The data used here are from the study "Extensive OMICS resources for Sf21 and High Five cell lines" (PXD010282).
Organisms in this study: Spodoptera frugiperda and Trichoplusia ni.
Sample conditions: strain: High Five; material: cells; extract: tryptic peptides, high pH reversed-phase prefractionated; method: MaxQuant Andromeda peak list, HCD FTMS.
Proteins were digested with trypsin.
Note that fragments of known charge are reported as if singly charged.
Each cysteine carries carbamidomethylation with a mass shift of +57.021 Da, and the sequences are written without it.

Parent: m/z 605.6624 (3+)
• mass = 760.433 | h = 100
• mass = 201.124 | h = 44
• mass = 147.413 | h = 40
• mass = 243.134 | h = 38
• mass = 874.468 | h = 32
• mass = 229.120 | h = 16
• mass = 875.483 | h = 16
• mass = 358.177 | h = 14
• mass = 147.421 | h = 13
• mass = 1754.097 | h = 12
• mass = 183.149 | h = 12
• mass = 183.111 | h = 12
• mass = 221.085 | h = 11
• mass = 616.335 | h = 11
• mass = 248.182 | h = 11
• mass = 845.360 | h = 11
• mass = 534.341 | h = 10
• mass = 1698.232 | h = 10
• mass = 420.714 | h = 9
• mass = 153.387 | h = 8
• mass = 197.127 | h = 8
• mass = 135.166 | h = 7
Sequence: EVIELPLM(ox)NPELFVR [90%]
Modified residues: oxidation on M8; Mass error: +0.3 ppm; Cleavages seen: 5 of 14; Neutral mass: 1813.965 Da; Order taken from the database: E1-V2, I3-L5, P6-M8, P10-E11, L12-R15
Ion assignments: {"y4": 534.341, "y6": 760.433, "y7": 874.468, "y10++": 616.335, "b2": 229.120, "a2": 201.124, "internal IE": 243.134, "internal PLM(ox)": 358.177}